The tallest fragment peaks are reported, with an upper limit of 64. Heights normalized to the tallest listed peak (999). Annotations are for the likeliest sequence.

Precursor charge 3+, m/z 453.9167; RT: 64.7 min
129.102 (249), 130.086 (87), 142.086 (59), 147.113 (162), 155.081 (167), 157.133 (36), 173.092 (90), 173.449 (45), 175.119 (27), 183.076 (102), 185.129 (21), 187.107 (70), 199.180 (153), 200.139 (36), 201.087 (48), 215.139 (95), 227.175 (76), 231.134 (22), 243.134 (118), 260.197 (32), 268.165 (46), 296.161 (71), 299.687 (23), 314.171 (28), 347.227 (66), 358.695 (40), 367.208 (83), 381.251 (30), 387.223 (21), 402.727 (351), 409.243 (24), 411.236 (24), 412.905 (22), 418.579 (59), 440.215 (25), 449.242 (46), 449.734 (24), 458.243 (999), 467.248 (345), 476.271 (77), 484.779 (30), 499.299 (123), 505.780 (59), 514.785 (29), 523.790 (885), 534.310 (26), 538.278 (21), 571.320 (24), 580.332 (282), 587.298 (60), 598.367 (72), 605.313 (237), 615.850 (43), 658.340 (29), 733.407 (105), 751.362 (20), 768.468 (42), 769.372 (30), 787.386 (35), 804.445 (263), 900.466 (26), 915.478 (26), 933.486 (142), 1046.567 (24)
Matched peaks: 129.102 y1-H2O, 130.086 y1-NH3, 147.113 y1, 157.133 internal AL-CO, 173.092 a2, 183.076 b2-H2O, 185.129 internal AL, 199.180 internal LL-CO, 200.139 internal AK, 201.087 b2, 215.139 internal LE-CO, 227.175 internal LL, 243.134 internal LE, 260.197 y2, 296.161 b3-H2O, 314.171 b3, 347.227 y3, 358.695 y6-NH3²⁺, 367.208 y6²⁺, 387.223 y10³⁺, 402.727 y7²⁺, 409.243 b4-H2O, 458.243 y8-H2O²⁺, 467.248 y8²⁺, 476.271 y4, 514.785 y9-H2O²⁺, 523.790 y9²⁺, 571.320 y10-H2O²⁺, 580.332 y10²⁺, 587.298 y5-H2O, 605.313 y5, 615.850 y11²⁺, 733.407 y6, 804.445 y7, 915.478 y8-H2O, 933.486 y8, 1046.567 y9
Proposed peptides:
1) EALLEAKEESLK - almost certain, 99%
Calculated monoisotopic mass: 1358.7293 Da
Error: -0.8 ppm
Matched intensity: 82%
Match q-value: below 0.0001
Neutral mass: 1358.728 Da
Stretches of unproven order: none

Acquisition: For digestion, trypsin was used. Spectra were acquired on Orbitrap Fusion.